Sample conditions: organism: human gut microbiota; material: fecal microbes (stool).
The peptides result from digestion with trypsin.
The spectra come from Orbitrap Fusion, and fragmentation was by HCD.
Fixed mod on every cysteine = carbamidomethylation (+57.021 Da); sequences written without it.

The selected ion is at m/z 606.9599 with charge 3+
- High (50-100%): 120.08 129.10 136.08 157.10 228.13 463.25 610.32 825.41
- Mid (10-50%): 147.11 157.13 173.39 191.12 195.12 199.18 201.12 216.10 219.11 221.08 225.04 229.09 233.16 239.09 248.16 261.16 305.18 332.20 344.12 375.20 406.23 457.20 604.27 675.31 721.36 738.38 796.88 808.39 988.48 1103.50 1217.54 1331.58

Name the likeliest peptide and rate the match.
[Carbamyl]-LAFLNNDYSQFGTGTK
Match probability: 90%

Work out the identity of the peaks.
120.08,immonium F
129.10,a1
136.08,immonium Y
147.11,y1
157.10,b1
191.12,internal-AF-CO
216.10,internal-SQ
219.11,internal-AF
228.13,b2
229.09,internal-NN
233.16,internal-FL-CO
248.16,y2
261.16,internal-FL
305.18,y3
332.20,internal-AFL
344.12,internal-NND
375.20,b3
406.23,y4
457.20,internal-LNND
463.25,y5
610.32,y6
721.36,y7-NH3
738.38,y7
808.39,y8-NH3
825.41,y8
988.48,y9
1103.50,y10
1217.54,y11
1331.58,y12

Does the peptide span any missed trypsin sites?
None were missed.

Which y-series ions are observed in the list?
y1, y2, y3, y4, y5, y6, y7, y8, y9, y10, y11 and y12.

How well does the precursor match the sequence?
The expected m/z is 606.9601, making the error -0.3 ppm.